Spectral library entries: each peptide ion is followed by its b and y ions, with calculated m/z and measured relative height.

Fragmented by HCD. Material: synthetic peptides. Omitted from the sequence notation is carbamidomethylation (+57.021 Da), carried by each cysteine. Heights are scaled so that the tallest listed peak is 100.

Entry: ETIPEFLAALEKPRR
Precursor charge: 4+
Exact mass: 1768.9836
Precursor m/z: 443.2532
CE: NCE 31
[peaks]
(175.119,7) y1
(231.098,2) b2
(266.836,1) y6+++
(278.688,10) y4++
(290.515,3) y7+++
(314.194,3) y8+++
(343.209,6) y5++
(344.182,2) b3
(351.889,1) y9+++
(399.751,19) y6++
(428.273,5) y3
(435.269,48) y7++
(470.788,100) y8++
(476.277,63) y12+++
(527.330,32) y9++
(556.368,2) y4
(570.277,3) b5
(600.864,44) y10++
(665.385,23) y11++
(685.410,1) y5
(713.912,4) y12++
(717.345,3) b6

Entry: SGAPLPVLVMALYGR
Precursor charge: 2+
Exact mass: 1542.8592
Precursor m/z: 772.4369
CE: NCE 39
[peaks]
(145.061,9) b2
(175.119,7) y1
(216.098,9) b3
(232.140,4) y2
(313.151,16) b4
(395.204,6) y3
(426.235,5) b5
(508.288,6) y4
(559.823,1) y10++
(579.325,12) y5
(710.365,25) y6
(809.434,25) y7
(922.518,37) y8
(1021.586,10) y9
(1118.639,100) y10
(1231.723,6) y11
(1328.776,8) y12

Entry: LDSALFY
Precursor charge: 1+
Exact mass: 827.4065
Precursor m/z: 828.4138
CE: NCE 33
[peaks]
(182.081,8) y1
(229.118,23) b2
(316.150,35) b3
(329.150,38) y2
(387.187,100) b4
(500.271,21) b5
(647.340,4) b6